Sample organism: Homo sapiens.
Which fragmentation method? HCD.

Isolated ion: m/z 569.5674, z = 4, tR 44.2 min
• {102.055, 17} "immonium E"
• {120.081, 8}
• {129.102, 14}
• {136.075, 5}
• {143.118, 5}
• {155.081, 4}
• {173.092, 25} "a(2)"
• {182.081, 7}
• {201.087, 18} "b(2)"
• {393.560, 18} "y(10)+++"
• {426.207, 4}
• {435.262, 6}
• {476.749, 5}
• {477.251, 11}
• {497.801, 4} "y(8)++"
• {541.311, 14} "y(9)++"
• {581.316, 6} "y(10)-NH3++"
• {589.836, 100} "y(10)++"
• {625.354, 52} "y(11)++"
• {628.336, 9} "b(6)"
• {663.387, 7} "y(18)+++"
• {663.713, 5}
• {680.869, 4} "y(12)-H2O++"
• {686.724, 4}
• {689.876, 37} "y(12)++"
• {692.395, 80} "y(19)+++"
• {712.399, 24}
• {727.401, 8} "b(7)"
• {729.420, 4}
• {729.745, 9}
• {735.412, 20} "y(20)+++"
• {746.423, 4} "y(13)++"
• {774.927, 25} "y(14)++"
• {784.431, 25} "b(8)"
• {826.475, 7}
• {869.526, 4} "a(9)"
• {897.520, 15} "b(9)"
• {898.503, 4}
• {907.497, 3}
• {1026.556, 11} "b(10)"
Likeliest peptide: AESARLVGLEAPSVREQPLPR (confident, 99%)
Chemical formula: C98H167N31O31; Calculated monoisotopic mass: 2274.2444 Da; Mass error: -1.7 ppm; Matched intensity: 80%; Bonds covered: 11 of 20; Protein match: Retinol dehydrogenase 13 (RDH13, Q8NBN7); Protein's organism: Homo sapiens; Neutral mass: 2274.240 Da; Residues whose order the peaks leave open: A4-L6, V14-R21